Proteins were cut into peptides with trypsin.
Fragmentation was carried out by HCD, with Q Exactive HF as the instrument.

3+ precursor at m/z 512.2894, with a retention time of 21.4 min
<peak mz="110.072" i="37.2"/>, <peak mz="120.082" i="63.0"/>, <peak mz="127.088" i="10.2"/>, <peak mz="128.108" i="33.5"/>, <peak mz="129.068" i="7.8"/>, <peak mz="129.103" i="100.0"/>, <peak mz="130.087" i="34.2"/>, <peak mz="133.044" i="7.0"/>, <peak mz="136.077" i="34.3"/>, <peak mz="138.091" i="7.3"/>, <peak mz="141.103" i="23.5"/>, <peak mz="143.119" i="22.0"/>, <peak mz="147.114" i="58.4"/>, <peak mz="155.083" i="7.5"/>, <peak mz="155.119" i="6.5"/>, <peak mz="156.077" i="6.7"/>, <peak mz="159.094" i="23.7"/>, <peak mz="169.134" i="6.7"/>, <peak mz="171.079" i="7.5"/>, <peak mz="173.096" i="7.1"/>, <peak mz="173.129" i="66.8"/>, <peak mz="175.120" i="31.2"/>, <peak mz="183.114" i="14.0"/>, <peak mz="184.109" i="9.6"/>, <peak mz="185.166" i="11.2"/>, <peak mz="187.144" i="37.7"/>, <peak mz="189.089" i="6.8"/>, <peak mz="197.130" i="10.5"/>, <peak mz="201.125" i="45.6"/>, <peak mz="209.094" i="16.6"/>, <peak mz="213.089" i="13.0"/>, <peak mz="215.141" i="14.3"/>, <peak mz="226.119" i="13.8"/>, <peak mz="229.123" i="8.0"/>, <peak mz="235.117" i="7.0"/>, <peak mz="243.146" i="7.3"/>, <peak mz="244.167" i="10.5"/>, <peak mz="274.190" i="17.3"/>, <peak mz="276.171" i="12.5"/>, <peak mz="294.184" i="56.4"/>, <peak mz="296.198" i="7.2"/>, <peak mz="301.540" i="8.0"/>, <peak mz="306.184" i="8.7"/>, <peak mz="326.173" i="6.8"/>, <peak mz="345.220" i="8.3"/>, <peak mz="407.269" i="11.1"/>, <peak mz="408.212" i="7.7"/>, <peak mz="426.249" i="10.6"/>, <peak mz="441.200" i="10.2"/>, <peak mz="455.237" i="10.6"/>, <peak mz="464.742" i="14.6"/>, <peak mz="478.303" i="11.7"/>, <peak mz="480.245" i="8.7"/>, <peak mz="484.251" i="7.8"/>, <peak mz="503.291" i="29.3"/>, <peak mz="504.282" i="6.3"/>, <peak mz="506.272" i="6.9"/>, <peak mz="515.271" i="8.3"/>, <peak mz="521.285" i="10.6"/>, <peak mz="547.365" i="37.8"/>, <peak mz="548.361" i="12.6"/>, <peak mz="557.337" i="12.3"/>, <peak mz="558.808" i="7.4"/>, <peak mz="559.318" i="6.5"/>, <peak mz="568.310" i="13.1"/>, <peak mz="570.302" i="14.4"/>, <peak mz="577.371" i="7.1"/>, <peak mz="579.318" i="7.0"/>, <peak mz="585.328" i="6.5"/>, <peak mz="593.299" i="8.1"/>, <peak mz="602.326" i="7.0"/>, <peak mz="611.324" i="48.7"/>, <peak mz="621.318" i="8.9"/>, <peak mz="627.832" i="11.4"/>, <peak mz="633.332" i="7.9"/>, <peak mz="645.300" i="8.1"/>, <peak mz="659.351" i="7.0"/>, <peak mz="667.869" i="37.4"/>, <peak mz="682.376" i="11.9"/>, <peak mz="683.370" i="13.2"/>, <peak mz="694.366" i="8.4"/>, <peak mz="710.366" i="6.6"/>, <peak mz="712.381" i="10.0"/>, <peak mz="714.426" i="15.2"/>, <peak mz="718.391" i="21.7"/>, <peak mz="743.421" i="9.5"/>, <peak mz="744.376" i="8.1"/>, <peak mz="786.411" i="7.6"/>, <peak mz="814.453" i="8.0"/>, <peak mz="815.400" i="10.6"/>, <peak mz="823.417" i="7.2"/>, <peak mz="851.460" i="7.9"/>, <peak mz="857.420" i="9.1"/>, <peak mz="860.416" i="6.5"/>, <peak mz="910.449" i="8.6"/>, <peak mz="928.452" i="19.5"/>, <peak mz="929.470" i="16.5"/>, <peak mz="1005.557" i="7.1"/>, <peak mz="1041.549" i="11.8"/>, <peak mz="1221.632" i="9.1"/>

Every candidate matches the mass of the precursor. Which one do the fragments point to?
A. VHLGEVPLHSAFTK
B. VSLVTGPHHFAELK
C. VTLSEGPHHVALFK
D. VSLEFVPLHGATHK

The answer is C. Matches (b and y ions) = 2 for A, 3 for B, 14 for C and 2 for D.

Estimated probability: 99%
Assignments:
mz,ion
110.072,imm H
120.082,imm F
129.103,y1-H2O
130.087,y1-NH3
147.114,y1
173.129,a2
183.114,b2-H2O
201.125,b2
276.171,y2-H2O
294.184,y2
296.198,b3-H2O
407.269,y3
426.249,y7++
478.303,y4
503.291,y9++
506.272,precursor-H2O+++
558.808,y10-H2O++
577.371,y5
602.326,y11-H2O++
611.324,y11++
659.351,y12-NH3++
667.869,y12++
714.426,y6
718.391,y13++
1005.557,y9
1221.632,y11